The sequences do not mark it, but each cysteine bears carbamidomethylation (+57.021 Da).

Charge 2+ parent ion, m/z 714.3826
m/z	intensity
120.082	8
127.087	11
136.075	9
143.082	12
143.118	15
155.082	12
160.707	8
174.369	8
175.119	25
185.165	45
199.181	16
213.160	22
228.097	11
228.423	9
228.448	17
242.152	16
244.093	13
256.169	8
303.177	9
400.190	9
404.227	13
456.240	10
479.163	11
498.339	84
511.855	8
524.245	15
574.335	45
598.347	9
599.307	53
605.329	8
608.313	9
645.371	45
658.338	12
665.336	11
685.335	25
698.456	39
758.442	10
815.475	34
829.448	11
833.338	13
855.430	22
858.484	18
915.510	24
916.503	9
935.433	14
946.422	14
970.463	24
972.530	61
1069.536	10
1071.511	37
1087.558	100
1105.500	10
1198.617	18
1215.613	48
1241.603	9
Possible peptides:
- VLQDGGCSLPILR, fairly high, 90%
Modifications: only the fixed ones; Molecular formula: C61H106N18O19S; Theoretical neutral mass: 1426.7602 Da; Share of listed intensity explained: 50%; Bond coverage: 8 of 12; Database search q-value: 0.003; Observed mass: 1426.751 Da; Residues the ladder does not order: V1-L2, S8-L9, P10-L12
Peak assignments: 175.119 = y1; 498.339 = y4; 698.456 = y6; 858.484 = y7; 915.510 = y8; 972.530 = y9; 1087.558 = y10; 1215.613 = y11; 608.313 = y11++; 213.160 = b2; 456.240 = b4; 1069.536 = y10-H2O; 599.307 = y11-H2O++; 185.165 = a2; 242.152 = int(LQ); 244.093 = int(QD)

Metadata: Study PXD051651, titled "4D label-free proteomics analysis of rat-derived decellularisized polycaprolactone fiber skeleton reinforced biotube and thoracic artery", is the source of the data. The sample was prepared from Rattus norvegicus. Cleavage enzyme: trypsin. Acquisition: HCD on Orbitrap Fusion.